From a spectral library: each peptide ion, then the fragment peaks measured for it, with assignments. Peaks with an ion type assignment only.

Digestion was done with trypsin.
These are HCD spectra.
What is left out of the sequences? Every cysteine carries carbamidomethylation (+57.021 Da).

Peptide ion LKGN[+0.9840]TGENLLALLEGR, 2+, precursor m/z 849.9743
```
1457.76 972 y(14)
1439.74 113 y(14)-H2O
1400.73 346 y(13)
1383.70 75 y(13)-NH3
1382.72 71 y(13)-H2O
1285.70 999 y(12)
1184.67 407 y(11)
1127.63 69 y(10)
998.60 291 y(9)
884.55 112 y(8)
841.45 244 parent-NH3^2
840.96 187 parent-H2O^2
793.43 328 y(15)^2
771.47 349 y(7)
729.37 124 y(14)^2
701.35 102 b(7)
658.39 413 y(6)
587.35 257 y(5)
474.27 267 y(4)
414.23 433 b(4)
412.25 75 NLLA internal
361.18 176 y(3)
301.15 78 KGN[+0.9840] internal
299.21 114 b(3)
298.21 169 LLA internal
242.19 282 b(2)
232.14 387 y(2)
228.13 119 NL internal
185.13 410 LA internal
175.12 176 y(1)
157.13 337 LA-CO internal
```
Probability correct: 0.99

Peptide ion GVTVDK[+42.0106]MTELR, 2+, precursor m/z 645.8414
```
1134.58 254 y(9)
1033.53 329 y(8)
934.47 999 y(7)
916.46 45 y(7)-H2O
819.44 347 y(6)
649.33 370 y(5)
636.83 110 parent-H2O^2
567.79 202 y(9)^2
518.29 270 y(4)
517.27 55 y(8)^2
417.24 121 y(3)
339.20 145 b(4)-H2O
316.15 85 TVD internal
288.20 291 y(2)
286.14 124 DK[+42.0106] internal
258.14 370 b(3)
240.13 341 b(3)-H2O
201.12 248 VT internal
183.11 64 VT-H2O internal
175.12 309 y(1)
173.13 490 VT-CO internal
158.09 45 y(1)-NH3
157.10 411 b(2)
143.12 107 K(ac) immonium
129.10 776 a(2)
126.09 412 K(ac)-NH3 immonium
104.05 60 M immonium
102.06 79 E immonium
```
Probability correct: 0.90

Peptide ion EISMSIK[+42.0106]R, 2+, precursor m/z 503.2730
```
763.41 734 y(6)
745.40 28 y(6)-H2O
676.38 182 y(5)
545.34 654 y(4)
527.33 27 y(4)-H2O
458.31 160 y(3)
382.21 30 y(6)^2
373.20 47 y(6)-H2O^2
345.22 140 y(2)
338.69 25 y(5)^2
330.16 44 b(3)
328.20 113 y(2)-NH3
312.16 181 b(3)-H2O
306.11 48 SMS internal
288.10 44 SMS-H2O internal
243.13 121 b(2)
225.12 90 b(2)-H2O
219.08 95 SM internal
215.14 999 a(2)
191.08 157 SM-CO internal
175.12 278 y(1)
158.09 37 y(1)-NH3
143.12 43 K(ac) immonium
126.09 102 K(ac)-NH3 immonium
104.05 144 M immonium
102.06 84 a(1)
86.10 816 L/I immonium
84.04 87 E-H2O immonium
```
Probability correct: 0.90